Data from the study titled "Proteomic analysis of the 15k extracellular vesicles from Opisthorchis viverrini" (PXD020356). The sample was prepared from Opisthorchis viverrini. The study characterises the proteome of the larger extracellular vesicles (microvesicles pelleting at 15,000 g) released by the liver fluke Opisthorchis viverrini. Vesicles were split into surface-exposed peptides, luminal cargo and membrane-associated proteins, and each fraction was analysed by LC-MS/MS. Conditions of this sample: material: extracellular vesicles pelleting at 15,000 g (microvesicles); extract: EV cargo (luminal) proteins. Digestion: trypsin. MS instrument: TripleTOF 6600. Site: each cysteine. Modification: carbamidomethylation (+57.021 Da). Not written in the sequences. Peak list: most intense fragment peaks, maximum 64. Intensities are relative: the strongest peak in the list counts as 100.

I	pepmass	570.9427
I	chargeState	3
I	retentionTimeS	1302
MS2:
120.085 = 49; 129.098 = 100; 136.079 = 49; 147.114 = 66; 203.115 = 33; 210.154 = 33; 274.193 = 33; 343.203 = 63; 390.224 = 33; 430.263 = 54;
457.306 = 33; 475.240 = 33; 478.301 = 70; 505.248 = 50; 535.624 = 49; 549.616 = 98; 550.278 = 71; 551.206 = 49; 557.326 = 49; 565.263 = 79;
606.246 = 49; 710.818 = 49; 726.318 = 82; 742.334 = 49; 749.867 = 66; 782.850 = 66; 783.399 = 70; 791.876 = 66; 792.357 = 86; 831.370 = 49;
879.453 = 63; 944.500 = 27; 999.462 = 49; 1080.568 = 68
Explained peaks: 549.62 = p-64^3, 726.32 = b12^2, 565.26 = p-17^3, 478.30 = y4, 782.85 = b13^2, 147.11 = y1, 791.88 = y13^2, 343.20 = b3, 831.37 = b7, 742.33 = y12^2
Interpretation: KVDM(ox)PDEMRDFALK (weak); alternatively KVDMPDEM(ox)RDFALK (very weak)